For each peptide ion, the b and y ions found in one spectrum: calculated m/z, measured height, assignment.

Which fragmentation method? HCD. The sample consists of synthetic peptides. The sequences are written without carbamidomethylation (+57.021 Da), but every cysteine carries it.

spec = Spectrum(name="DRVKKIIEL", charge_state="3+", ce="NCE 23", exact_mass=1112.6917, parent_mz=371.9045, moz=np.array([132.102,261.145,272.135,314.200,370.742,371.204,427.285,491.806,499.299,615.408,627.394,740.478]), rel_int=np.array([38,2,2,3,9,2,26,100,5,1,3,4]), assignment=["y1","y2","b2","b5²⁺","b6²⁺","b3","b7²⁺","b8²⁺","b4","y5","b5","b6"])

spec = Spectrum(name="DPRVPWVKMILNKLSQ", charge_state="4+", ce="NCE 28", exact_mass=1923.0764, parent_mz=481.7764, moz=np.array([147.076,185.098,234.108,234.632,283.158,347.193,369.188,376.198,468.257,475.287,486.283,489.780,537.821,555.300,565.309,587.355,589.330,593.343,603.690,611.842,668.384,680.394,702.414,728.921,751.389,815.499,850.457,946.539,978.552]), rel_int=np.array([33,5,20,5,11,7,21,12,72,32,26,8,25,62,9,35,100,11,9,69,19,19,18,15,13,4,27,8,4]), assignment=["y1","b3²⁺","y2","b4²⁺","b5²⁺","y3","b3","b6²⁺","b4","y4","y12³⁺","b8²⁺","y9²⁺","b9²⁺","b5","y10²⁺","y5","b15³⁺","y15³⁺","b10²⁺","b11²⁺","y11²⁺","y6","y12²⁺","b6","y7","b7","y8","b8"])

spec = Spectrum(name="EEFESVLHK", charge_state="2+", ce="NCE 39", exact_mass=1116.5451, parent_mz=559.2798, moz=np.array([147.113,259.092,284.172,397.256,406.161,430.237,496.324,583.356,712.399,859.467,988.510]), rel_int=np.array([39,36,100,37,3,6,12,55,27,22,2]), assignment=["y1","b2","y2","y3","b3","y7²⁺","y4","y5","y6","y7","y8"])

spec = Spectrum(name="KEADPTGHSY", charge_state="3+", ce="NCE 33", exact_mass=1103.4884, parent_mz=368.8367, moz=np.array([182.081,258.145,269.113,329.182,406.172,444.209,462.215,463.194,564.241]), rel_int=np.array([80,17,16,26,34,100,10,36,14]), assignment=["y1","b2","y2","b3","y3","b4","b9²⁺","y4","y5"])

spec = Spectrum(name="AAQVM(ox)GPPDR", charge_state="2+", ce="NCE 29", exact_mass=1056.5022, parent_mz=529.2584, moz=np.array([143.081,175.119,271.140,290.146,344.658,370.208,387.199,394.192,458.221,484.251,493.740,517.244,541.273,574.265,688.308,787.377,883.398,915.435,986.472]), rel_int=np.array([21,12,58,4,10,19,8,10,19,38,9,12,100,6,84,65,1,13,1]), assignment=["b2","y1","b3","y2","y6²⁺","b4","y3","y7²⁺","y8²⁺","y4","y9²⁺","b5","y5","b6","y6","y7","b9","y8","y9"])

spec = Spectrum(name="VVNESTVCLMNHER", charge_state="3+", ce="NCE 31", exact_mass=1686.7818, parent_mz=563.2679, moz=np.array([175.119,199.144,304.162,313.187,400.198,441.220,442.230,480.213,529.747,555.263,580.271,623.787,686.304,688.308,745.330,794.864,799.388,959.419,1058.487,1159.535,1246.567,1247.576]), rel_int=np.array([13,35,10,7,2,14,2,18,15,27,16,51,35,24,100,21,39,84,29,19,24,6]), assignment=["y1","b2","y2","b3","y6²⁺","y3","b4","y7²⁺","y8²⁺","y4","y9²⁺","y10²⁺","y5","y11²⁺","y12²⁺","y13²⁺","y6","y7","y8","y9","y10","b11"])

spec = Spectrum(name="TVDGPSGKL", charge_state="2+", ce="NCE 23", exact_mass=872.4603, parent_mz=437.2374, moz=np.array([132.102,201.123,251.155,260.197,279.666,316.150,317.218,337.179,371.690,373.172,386.714,404.250,501.303,557.257,558.325,614.278,673.352,742.373,772.420]), rel_int=np.array([2,36,1,1,1,6,2,1,1,1,2,1,7,1,17,1,100,1,3]), assignment=["y1","b2","y5²⁺","y2","y6²⁺","b3","y3","y7²⁺","b8²⁺","b4","y8²⁺","y4","y5","b6","y6","b7","y7","b8","y8"])

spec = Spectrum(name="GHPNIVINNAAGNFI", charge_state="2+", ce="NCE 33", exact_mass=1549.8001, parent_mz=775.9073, moz=np.array([132.102,195.088,279.170,366.214,406.183,423.235,480.257,515.775,519.267,551.294,618.336,710.360,731.420,845.463,959.506,1030.543,1101.580,1158.601,1272.644]), rel_int=np.array([11,100,100,7,24,8,65,65,56,10,100,17,62,36,32,39,40,18,41]), assignment=["y1","b2","y2","b7²⁺","b4","b8²⁺","b9²⁺","b10²⁺","b5","b11²⁺","b6","b14²⁺","b7","b8","b9","b10","b11","b12","b13"])

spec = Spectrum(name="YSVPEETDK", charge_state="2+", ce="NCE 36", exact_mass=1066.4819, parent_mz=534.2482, moz=np.array([147.113,251.103,262.140,359.666,363.187,492.230,621.273,718.325,817.394,904.426]), rel_int=np.array([10,40,7,21,17,16,12,100,7,7]), assignment=["y1","b2","y2","y6²⁺","y3","y4","y5","y6","y7","y8"])

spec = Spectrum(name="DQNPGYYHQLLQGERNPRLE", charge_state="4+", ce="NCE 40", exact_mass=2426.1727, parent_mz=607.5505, moz=np.array([148.060,244.093,261.145,358.136,392.725,485.757,514.298,530.622,549.786,584.976,606.328,628.341,639.331,658.338,662.870,690.689,726.900,784.442,795.429,876.961,958.492,987.003,1035.529]), rel_int=np.array([26,66,5,10,9,9,24,35,16,13,34,11,8,21,57,39,100,6,91,54,32,36,3]), assignment=["y1","b2","y2","b3","y6²⁺","y8²⁺","y4","y13³⁺","y9²⁺","y14³⁺","y10²⁺","y5","y15³⁺","y16³⁺","y11²⁺","y17³⁺","y12²⁺","y6","y13²⁺","y14²⁺","y15²⁺","y16²⁺","y17²⁺"])

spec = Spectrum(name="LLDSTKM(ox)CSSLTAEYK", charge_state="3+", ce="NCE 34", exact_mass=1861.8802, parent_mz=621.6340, moz=np.array([147.113,227.175,310.176,342.202,439.219,510.256,570.257,603.263,611.304,667.310,717.834,724.388,761.350,805.412,811.420,818.863,875.405,898.452,1058.482,1205.518]), rel_int=np.array([79,67,100,15,27,44,7,6,58,22,14,24,36,6,42,79,31,24,45,31]), assignment=["y1","b2","y2","b3","y3","y4","b10²⁺","y10²⁺","y5","y11²⁺","y12²⁺","y6","y13²⁺","b7","y7","y14²⁺","y15²⁺","y8","y9","y10"])